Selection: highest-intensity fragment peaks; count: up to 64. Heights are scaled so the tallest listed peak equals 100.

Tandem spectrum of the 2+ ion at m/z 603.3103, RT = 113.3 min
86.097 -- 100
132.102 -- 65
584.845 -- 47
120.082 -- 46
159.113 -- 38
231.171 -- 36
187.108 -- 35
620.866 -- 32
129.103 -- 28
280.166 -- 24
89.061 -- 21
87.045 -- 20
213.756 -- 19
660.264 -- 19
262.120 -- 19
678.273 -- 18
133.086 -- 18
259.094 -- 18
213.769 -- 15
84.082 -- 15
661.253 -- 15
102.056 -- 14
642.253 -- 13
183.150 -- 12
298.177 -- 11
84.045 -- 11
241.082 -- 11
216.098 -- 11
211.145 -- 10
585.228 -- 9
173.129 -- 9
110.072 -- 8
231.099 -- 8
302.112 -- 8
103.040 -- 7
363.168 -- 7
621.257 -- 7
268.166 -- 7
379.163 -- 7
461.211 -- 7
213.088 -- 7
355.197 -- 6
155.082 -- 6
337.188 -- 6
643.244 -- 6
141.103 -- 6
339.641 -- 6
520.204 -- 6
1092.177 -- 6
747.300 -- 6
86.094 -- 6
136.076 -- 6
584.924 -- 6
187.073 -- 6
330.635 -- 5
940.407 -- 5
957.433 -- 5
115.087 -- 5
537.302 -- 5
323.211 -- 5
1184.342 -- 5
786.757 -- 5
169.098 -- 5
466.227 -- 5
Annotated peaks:
m/z 132.102: y1+
m/z 231.171: y2+
m/z 259.094: b2+
m/z 520.204: b4+
m/z 621.257: b5+
m/z 678.273: b6+
m/z 241.082: b2-H2O+
m/z 660.264: b6-H2O+
m/z 661.253: b6-NH3+
m/z 957.433: b9-H2O+
m/z 102.056: a1+
m/z 231.099: a2+
m/z 268.166: int GPL
m/z 280.166: int PLS-H2O
m/z 298.177: int PLS
m/z 355.197: int GPLS
m/z 363.168: int FNT
m/z 84.045: imm E-H2O
m/z 86.097: imm L/I
m/z 120.082: imm F
Candidates:
1. EEFNTGPLSVL (0.99)
PTMs: none
Calculated monoisotopic mass: 1204.5976 Da
Matched intensity: 45%
Bonds covered: 6 of 10
Source protein: Small nuclear ribonucleoprotein Sm D2 (SNRPD2, P62316)
Residues: 22-32
Organism: Homo sapiens
Measured neutral mass: 1204.606 Da
Residues whose order the peaks leave open: F3-N4, P7-S9

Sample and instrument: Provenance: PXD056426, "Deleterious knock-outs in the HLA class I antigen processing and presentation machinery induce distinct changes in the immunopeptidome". Source organism: Homo sapiens. Peptides analyzed as is, no protease digest. Mass spectrometer Q Exactive HF, fragmentation HCD.